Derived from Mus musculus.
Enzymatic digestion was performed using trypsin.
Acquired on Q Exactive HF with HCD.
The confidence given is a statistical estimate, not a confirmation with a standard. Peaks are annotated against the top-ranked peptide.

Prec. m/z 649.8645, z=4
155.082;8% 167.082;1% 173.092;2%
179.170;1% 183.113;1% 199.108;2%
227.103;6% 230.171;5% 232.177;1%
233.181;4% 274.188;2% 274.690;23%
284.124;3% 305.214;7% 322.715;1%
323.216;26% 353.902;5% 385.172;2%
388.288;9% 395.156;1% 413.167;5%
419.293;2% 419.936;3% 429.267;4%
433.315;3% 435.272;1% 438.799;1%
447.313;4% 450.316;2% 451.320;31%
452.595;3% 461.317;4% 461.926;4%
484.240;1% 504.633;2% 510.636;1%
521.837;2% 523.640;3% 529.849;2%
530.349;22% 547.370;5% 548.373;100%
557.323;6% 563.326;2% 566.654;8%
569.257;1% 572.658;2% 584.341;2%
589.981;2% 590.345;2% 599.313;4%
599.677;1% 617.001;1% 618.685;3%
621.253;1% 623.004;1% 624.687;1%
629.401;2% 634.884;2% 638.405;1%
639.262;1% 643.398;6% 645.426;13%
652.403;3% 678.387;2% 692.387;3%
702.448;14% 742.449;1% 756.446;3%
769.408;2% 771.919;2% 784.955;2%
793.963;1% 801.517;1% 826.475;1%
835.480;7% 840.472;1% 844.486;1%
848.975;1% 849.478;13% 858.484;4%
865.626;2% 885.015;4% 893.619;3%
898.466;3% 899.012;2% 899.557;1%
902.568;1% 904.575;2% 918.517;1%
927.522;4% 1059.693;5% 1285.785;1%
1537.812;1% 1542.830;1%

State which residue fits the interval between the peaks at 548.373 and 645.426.
Gap of 97.053 observed, consistent with residue mass 97.053 for proline (P).

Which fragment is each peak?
[(451.320, "y1"), (548.373, "y2"), (274.690, "y2^2"), (645.426, "y3"), (323.216, "y3^2"), (702.448, "y4"), (801.517, "y5"), (461.317, "b1"), (893.619, "b2"), (447.313, "b2^2"), (692.387, "b6^2"), (461.926, "b6^3"), (898.466, "b10^2"), (599.313, "b10^3"), (438.799, "b2-17^2"), (1059.693, "b4-98"), (530.349, "b4-98^2"), (1285.785, "b6-98"), (643.398, "b6-98^2"), (756.446, "b8-98^2"), (784.955, "b9-98^2"), (849.478, "b10-98^2"), (899.012, "b11-98^2"), (927.522, "b12-98^2"), (865.626, "a2"), (155.082, "int GP"), (199.108, "int PE-28"), (227.103, "int PE"), (284.124, "int PEG"), (413.167, "int EPEG"), (569.257, "int PEGEVG"), (639.262, "int PEPEGE"), (305.214, "tag ion")]

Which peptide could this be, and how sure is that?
{"(tmtpro)-RK(tmtpro)PS(ph)PEPEGEVGPPK(tmtpro)": 0.99}

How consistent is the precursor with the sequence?
The error is +1.8 ppm, given a calculated m/z of 649.8634.

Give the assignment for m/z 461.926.
m/z 461.926 is b6^3: the first 6 residues (RKPSPE), charge 3+.

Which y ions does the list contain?
y1, y2, y3, y4 and y5.